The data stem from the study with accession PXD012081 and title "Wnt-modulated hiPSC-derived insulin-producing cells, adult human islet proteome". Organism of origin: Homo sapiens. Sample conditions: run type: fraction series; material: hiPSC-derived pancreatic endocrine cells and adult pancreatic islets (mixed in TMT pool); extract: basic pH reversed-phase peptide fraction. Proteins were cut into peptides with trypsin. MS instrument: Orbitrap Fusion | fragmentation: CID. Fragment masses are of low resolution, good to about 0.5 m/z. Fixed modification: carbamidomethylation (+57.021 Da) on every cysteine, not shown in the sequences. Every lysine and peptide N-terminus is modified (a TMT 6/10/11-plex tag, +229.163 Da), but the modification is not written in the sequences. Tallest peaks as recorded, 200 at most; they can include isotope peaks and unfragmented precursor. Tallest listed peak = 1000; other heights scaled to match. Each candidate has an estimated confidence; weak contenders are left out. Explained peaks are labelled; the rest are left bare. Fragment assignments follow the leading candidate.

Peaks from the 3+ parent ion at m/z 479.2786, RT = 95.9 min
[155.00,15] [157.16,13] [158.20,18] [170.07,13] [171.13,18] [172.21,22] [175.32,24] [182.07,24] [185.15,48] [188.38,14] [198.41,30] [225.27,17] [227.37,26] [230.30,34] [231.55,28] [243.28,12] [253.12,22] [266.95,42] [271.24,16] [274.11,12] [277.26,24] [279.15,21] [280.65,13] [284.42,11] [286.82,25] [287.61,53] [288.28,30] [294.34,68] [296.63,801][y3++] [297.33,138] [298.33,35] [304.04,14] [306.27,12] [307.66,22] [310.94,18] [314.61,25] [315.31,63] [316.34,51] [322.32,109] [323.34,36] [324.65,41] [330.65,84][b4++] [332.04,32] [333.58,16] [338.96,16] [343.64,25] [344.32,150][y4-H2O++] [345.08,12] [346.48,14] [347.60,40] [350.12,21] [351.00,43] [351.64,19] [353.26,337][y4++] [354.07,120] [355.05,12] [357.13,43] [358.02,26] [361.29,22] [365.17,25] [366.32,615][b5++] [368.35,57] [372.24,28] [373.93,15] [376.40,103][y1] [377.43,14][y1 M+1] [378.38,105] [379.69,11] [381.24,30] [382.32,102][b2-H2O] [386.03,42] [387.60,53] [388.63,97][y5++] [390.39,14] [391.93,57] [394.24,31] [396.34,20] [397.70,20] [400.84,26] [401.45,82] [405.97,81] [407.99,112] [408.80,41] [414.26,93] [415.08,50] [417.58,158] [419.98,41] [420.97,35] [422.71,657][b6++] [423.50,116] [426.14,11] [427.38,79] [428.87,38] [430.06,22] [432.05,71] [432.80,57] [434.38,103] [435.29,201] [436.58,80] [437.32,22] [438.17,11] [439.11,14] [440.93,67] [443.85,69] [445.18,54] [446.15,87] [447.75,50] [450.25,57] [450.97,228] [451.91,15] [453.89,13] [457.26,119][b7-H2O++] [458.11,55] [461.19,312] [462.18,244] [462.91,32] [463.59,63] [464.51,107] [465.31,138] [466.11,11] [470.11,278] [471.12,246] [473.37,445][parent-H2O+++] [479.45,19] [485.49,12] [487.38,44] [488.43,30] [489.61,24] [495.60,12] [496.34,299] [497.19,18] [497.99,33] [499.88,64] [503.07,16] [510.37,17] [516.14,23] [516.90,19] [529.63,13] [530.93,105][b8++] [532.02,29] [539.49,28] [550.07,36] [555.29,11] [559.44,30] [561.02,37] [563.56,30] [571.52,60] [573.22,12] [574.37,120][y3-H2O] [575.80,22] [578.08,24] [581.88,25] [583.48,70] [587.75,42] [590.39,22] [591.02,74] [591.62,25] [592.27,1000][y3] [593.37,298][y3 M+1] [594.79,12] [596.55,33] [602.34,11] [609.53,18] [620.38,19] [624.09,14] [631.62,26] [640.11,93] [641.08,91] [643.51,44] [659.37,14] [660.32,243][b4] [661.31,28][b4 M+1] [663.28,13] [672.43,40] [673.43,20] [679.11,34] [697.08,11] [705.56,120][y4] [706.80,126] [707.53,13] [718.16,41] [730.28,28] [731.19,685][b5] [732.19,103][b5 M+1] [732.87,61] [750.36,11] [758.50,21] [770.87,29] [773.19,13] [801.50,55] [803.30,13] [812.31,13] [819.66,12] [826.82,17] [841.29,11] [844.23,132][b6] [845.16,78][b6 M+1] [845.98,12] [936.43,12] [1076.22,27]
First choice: GLMEAISEK [secure]
Chemical formula: C57[13C]8H112N12[15N]2O19S
Calculated mass: 1434.8158 Da
Bonds covered: 4 of 8
Source protein: Grainyhead-like protein 2 homolog (GRHL2, Q6ISB3)
Residues: 562-570
Organism: Homo sapiens